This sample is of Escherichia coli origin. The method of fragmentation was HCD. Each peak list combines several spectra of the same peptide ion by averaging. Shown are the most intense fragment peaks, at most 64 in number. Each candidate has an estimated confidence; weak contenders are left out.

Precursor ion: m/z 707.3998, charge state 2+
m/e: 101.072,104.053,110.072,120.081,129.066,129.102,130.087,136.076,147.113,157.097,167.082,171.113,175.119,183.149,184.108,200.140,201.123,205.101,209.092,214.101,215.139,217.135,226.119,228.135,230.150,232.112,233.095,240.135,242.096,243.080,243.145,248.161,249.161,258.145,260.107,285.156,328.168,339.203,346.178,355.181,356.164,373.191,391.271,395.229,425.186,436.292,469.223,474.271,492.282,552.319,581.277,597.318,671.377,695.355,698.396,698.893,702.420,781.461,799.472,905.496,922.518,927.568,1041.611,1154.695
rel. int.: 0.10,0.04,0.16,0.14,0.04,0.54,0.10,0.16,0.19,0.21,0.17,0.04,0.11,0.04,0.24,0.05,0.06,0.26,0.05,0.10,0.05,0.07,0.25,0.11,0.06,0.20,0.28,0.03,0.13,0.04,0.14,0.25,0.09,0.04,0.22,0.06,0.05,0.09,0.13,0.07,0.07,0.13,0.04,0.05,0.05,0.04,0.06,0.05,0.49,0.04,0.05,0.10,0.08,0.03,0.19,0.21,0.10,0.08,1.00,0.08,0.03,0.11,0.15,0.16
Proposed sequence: QMLNKPPLPFTK (99%)
Explained intensity: 68%
Cleavages seen: 9 of 11
Organism: Escherichia coli
Assignments: 147.113 y1, 248.161 y2, 395.229 y3, 492.282 y4, 702.420 y6, 799.472 y7, 927.568 y8, 1041.611 y9, 1154.695 y10, 260.107 b2, 373.191 b3, 922.518 b8, 129.102 y1-H2O, 130.087 y1-NH3, 230.150 y2-H2O, 474.271 y4-H2O, 781.461 y7-H2O, 242.096 b2-H2O, 243.080 b2-NH3, 355.181 b3-H2O, 356.164 b3-NH3, 469.223 b4-H2O, 597.318 b5-H2O, 695.355 b6-NH3, 905.496 b8-NH3, 101.072 a1, 232.112 a2, 698.396 p-H2O^2+, 698.893 p-NH3^2+, 200.140 internal LN-CO, 228.135 internal LN, 243.145 internal NK, 328.168 internal PFT-H2O, 346.178 internal PFT, 436.292 internal KPPL, 552.319 internal PPLPF, 104.053 M immonium, 120.081 F immonium, 249.161 y2 13C